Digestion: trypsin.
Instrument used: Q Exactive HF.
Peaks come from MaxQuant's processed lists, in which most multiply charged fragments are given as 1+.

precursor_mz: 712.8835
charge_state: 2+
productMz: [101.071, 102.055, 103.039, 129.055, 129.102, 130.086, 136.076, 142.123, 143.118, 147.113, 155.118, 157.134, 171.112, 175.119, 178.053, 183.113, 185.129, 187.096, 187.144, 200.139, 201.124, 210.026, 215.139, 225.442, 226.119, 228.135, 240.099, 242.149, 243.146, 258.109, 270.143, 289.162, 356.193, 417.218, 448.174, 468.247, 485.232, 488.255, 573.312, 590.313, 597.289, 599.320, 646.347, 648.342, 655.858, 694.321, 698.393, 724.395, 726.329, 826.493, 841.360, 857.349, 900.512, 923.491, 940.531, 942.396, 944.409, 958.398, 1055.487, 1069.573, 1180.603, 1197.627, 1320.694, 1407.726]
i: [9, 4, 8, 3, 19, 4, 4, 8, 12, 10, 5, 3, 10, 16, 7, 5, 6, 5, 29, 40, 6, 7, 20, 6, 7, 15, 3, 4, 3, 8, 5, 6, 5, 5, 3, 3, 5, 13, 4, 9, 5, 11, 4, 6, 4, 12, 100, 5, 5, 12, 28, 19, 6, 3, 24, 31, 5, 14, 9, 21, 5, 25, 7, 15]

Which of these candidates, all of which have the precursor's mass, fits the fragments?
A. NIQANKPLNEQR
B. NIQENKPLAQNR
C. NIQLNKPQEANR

B
b and y ions matched in the spectrum: 7 for A, 14 for B and 8 for C.

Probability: 99%
Assigned peaks: 175.119 y1, 289.162 y2, 417.218 y3, 488.255 y4, 698.393 y6, 826.493 y7, 940.531 y8, 1069.573 y9, 1197.627 y10, 599.320 y10^2+, 655.858 y11^2+, 228.135 b2, 356.193 b3, 485.232 b4, 923.491 y8-NH3, 1180.603 y10-NH3, 590.313 y10-H2O^2+, 200.139 a2, 157.134 int. LA-CO, 185.129 int. LA, 240.099 int. QE-H2O, 242.149 int. IQ, 243.146 int. NK, 258.109 int. QE, 101.071 Q immonium, 102.055 E immonium